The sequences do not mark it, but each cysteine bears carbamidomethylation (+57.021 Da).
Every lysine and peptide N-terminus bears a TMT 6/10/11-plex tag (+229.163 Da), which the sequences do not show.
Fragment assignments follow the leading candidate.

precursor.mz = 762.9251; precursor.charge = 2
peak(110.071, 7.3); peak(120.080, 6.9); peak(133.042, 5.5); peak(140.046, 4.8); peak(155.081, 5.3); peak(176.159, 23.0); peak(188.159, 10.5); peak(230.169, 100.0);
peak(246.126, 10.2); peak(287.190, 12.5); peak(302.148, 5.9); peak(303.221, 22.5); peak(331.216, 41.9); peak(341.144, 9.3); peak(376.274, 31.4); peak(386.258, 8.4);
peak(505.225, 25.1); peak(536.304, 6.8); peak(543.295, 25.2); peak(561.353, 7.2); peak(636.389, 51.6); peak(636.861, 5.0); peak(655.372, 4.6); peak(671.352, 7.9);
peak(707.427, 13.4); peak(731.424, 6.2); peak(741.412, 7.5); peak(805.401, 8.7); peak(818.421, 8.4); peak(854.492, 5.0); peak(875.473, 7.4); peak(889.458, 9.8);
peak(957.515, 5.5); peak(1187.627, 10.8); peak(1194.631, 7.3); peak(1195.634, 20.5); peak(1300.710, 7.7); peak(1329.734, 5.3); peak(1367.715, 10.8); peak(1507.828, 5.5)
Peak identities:
376.274: y1
636.389: y3
707.427: y4
854.492: y5
1194.631: y8
331.216: b1
543.295: b3
671.352: b4
818.421: b5
889.458: b6
303.221: a1
341.144: int PDQ
120.080: imm F
230.169: tag ion
Ranking:
* TPDQFAPYK (99%)
Modifications: only the fixed ones | Precursor error: -2.2 ppm | Matched intensity: 59% | Bonds covered: 6 of 8 | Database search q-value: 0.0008 | Precursor neutral mass: 1523.836 Da | Order taken from the database: P2-D3, P7-Y8

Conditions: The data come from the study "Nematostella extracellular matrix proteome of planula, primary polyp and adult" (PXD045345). Organism: Nematostella vectensis. The sample: material: decellularized mesoglea (extracellular matrix). enzyme=trypsin. Instrument | Q Exactive.